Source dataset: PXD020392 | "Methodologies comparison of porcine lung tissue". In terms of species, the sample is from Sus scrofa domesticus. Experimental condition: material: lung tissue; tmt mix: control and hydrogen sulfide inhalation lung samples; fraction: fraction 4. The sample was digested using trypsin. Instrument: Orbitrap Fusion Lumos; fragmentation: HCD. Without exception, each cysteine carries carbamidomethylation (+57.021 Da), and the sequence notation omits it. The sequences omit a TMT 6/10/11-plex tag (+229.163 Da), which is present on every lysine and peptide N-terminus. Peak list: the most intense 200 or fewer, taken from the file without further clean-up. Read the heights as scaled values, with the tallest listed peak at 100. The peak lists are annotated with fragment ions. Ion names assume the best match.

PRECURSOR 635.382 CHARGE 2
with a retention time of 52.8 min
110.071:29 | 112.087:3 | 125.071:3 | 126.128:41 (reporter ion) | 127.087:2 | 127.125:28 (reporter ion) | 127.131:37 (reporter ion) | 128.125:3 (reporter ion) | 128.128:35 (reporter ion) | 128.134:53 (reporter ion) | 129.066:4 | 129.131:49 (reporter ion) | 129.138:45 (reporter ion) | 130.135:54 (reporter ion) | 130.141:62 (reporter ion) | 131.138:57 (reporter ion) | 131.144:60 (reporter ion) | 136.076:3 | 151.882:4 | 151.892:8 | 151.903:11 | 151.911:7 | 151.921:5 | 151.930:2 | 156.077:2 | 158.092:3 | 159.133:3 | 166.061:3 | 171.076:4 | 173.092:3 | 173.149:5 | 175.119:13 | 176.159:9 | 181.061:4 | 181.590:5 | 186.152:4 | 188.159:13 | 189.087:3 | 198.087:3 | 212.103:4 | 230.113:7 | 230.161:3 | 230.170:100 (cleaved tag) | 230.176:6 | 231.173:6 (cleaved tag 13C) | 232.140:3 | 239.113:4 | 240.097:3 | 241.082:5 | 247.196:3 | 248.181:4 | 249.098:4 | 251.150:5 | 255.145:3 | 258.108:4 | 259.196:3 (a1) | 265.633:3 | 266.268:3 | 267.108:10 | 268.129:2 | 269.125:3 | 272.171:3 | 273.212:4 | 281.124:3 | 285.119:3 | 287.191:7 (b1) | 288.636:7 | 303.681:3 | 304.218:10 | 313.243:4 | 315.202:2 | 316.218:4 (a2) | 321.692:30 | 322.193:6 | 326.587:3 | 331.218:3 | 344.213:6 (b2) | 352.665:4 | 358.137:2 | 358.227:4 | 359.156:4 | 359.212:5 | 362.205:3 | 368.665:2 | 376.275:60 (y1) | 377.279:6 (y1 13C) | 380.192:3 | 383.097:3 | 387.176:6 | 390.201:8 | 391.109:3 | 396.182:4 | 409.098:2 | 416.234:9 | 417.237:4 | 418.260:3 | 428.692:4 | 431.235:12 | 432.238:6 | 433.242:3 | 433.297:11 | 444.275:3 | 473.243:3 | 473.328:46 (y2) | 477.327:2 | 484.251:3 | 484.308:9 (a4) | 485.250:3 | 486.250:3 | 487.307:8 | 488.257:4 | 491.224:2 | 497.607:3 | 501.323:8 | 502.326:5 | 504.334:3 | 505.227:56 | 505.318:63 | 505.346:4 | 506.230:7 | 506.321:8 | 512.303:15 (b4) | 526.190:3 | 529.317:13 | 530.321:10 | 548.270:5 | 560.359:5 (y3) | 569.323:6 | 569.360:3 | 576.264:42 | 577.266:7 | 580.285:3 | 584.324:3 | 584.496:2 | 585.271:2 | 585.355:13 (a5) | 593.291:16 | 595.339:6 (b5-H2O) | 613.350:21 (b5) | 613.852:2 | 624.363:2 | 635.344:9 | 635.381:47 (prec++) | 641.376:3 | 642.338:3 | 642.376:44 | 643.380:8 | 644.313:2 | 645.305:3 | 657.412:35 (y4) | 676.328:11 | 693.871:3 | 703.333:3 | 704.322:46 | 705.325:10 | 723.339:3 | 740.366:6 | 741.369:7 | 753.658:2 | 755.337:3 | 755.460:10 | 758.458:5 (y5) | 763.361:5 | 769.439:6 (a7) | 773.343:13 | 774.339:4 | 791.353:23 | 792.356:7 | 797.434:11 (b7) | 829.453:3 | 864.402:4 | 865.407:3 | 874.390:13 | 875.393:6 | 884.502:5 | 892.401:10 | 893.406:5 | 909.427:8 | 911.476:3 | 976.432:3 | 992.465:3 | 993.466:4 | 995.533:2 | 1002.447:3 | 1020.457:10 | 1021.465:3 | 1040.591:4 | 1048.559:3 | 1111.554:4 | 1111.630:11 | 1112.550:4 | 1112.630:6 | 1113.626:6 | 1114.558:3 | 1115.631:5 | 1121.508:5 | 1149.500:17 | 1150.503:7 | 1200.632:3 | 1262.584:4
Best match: GGPATPSPK
Reliability: 0.99
Monoisotopic mass: 1268.7494 Da
Share of listed intensity explained: 45%